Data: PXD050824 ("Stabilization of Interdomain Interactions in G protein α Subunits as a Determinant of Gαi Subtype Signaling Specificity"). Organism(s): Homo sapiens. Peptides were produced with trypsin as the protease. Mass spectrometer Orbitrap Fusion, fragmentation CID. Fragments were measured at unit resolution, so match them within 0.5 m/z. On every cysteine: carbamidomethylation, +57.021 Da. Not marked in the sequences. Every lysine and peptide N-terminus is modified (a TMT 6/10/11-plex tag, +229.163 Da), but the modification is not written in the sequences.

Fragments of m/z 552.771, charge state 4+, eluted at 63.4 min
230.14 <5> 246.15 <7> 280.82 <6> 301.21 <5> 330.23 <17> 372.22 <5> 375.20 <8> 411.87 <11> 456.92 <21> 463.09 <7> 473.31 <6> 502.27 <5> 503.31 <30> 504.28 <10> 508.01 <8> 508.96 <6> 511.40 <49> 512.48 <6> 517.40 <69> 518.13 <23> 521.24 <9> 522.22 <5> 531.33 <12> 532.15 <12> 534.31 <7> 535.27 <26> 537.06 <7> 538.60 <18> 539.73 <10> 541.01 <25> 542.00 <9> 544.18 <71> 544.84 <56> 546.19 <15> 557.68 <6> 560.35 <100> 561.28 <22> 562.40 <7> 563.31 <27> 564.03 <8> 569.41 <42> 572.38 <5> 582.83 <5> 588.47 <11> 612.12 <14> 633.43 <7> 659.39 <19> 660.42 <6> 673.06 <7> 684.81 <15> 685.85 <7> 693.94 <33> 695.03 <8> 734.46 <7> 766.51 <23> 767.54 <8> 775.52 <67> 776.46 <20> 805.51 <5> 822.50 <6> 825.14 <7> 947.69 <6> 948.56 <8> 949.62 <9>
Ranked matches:
  NAHSATTW(ox)SGQYVGGAEAR (less likely, 35%)
Explained peaks:
y6	560.35
b12^2	775.52
b11^2	693.94
y5	503.31
b3-NH3	535.27
b12-H2O^2	766.51
y6 iso1	561.28
b7^2	456.92
y7	659.39
y7^2	330.23
y8^2	411.87
y3	375.20
b13^2	825.14
y2	246.15
b3-H2O	534.31
y6^2	280.82
y8	822.50
y7 iso1	660.42
y8-NH3	805.51